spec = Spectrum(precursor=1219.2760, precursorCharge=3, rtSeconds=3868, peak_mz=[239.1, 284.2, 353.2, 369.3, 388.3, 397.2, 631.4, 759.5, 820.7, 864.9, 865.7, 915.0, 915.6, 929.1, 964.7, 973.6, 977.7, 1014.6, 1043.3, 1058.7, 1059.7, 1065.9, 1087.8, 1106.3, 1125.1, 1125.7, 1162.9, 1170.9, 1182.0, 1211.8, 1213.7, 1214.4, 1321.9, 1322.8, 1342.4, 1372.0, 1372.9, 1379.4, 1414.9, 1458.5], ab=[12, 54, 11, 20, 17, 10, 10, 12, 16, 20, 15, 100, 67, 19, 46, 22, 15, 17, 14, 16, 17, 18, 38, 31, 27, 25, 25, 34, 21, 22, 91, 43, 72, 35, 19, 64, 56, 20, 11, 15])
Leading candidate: LGLLSQESADGYSHLREAPADEDIDTLKQDLQK (firm, 99%)
PTMs: none
Calculated monoisotopic mass: 3654.8013 Da
Precursor error: +1.3 ppm
Share of listed intensity explained: 54%
Bond coverage: 16 of 32
Precursor neutral mass: 3654.806 Da
Order not fixed by the main ion series: S5-E7, G11-Y12, S13-L15, R16-A18, P19-D21, E22-D25, T26-L27, Q29-D30, L31-K33
Ions assigned: 388.3 -> y3+; 631.4 -> y5+; 759.5 -> y6+; 973.6 -> y8+; 1043.3 -> y18++; 1211.8 -> y21++; 1321.9 -> y23++; 1379.4 -> y24++; 1414.9 -> y25++; 1458.5 -> y26++; 1125.1 -> y30+++; 1162.9 -> y31+++; 1182.0 -> y32+++; 284.2 -> b3+; 397.2 -> b4+; 1014.6 -> b10+; 964.7 -> b18++; 1106.3 -> b21++; 1342.4 -> b25++; 369.3 -> a4+; 864.9 -> b16++ or y15++; 929.1 -> b17++ or b26+++; 1170.9 -> b22++ or b32+++; 1213.7 -> p-H2O+++

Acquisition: Source organism: Mus musculus. The sample: strain: TX1072 female embryonic stem cell line or derived clone; material: embryonic stem cell nuclear extract; extract: anti-FLAG immunoprecipitation, on-bead digest. The enzyme used for digestion was trypsin. Instrument and fragmentation method: Orbitrap Fusion, HCD. Fragments were measured at unit resolution, so match them within 0.5 m/z.